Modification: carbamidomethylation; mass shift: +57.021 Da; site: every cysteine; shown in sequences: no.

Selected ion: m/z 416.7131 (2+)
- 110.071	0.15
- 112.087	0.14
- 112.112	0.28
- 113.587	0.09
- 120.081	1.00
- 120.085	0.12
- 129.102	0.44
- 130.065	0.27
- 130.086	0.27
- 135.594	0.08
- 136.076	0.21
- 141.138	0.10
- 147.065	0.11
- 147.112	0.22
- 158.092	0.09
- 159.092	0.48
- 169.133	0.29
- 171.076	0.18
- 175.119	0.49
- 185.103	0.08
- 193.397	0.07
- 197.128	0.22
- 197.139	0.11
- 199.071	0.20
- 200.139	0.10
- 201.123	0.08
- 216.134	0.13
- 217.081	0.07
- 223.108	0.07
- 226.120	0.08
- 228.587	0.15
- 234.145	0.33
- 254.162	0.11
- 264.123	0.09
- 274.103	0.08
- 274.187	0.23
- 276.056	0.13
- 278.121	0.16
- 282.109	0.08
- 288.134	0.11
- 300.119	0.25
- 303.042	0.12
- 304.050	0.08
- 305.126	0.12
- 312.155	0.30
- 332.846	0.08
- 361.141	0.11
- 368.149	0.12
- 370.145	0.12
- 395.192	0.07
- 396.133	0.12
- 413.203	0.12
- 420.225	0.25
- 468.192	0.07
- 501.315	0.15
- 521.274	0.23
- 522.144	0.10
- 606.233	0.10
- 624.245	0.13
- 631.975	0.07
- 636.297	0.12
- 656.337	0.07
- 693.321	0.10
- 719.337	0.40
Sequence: (+26)-IGDTWSK - 85%; another sequence or form - 15%
Calculated mass: 831.4127 Da | Error: -1.2 ppm | Matched intensity: 35% | Bond coverage: 6 of 6 | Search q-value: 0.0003 | Observed mass: 831.412 Da
Fragment annotation: 112.112 (a(1)), 129.102 (y(1)-H2O), 130.086 (y(1)-NH3), 147.112 (y(1)), 159.092 (imm. W), 169.133 (a(2)), 197.128 (b(2)), 216.134 (y(2)-H2O), 234.145 (y(2)), 274.103 (int(GDT)), 312.155 (b(3)), 395.192 (b(4)-H2O), 413.203 (b(4)), 420.225 (y(3)), 521.274 (y(4)), 636.297 (y(5)), 693.321 (y(6))

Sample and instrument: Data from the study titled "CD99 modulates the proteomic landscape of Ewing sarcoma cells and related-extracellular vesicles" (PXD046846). Sample source (organism): Homo sapiens. Conditions of this sample: strain: TC-71; material: extracellular vesicles from cell culture medium; health: Ewing sarcoma; medium: IMDM with 10% vesicle-depleted fetal bovine serum; time: 24 h conditioning; extract: RIPA lysate, tryptic digest. Peptides were generated by digestion with trypsin. The data come from Q Exactive.